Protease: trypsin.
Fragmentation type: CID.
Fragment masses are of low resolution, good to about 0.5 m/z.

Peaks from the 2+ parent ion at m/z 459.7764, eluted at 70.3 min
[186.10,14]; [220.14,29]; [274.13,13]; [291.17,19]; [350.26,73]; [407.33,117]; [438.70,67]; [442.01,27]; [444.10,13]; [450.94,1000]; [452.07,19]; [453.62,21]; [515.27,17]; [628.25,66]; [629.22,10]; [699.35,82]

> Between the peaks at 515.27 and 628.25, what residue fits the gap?
Measured gap 112.98 versus residue mass 113.08: a match to leucine or isoleucine (L/I).

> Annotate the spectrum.
450.94 is prec-H2O^2+, 699.35 is b5, 628.25 is b4, 220.14 is y2, 515.27 is b3, 629.22 is b4 13C

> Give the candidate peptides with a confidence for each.
[TMT6plex]-TLALANS [0.98]